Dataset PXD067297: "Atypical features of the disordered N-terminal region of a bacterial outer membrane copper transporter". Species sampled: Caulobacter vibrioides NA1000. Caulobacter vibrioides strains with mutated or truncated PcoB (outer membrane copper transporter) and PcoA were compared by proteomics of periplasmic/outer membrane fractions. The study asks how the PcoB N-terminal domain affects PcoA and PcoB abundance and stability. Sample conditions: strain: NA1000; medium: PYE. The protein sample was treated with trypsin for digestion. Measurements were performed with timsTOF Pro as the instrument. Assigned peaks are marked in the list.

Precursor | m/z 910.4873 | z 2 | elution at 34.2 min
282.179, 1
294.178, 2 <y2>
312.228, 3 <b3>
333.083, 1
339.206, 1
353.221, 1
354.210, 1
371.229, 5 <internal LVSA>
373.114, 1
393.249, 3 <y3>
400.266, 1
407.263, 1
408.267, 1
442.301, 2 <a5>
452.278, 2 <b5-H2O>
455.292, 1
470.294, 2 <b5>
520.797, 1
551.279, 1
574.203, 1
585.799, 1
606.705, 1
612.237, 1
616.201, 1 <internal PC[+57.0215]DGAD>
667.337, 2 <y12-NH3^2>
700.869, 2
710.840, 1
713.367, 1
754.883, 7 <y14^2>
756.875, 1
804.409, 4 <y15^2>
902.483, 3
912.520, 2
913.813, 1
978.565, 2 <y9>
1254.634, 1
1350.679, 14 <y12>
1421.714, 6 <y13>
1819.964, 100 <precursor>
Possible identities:
* VLVSAPC[+57.0215]DGADKTIVFK - 90%
Elemental formula: C81H134N20O25S
Theoretical neutral mass: 1818.9550 Da
Share of listed intensity explained: 82%
Bonds covered: 7 of 16
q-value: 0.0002
Protein: Glyceraldehyde 3-phosphate dehydrogenase (CCNA_03358, A0A0H3CEP3)
Protein's organism: Caulobacter vibrioides
Neutral mass: 1818.960 Da
Residues whose order the peaks leave open: V1-L2, P6-D8, G9-I14, F16-K17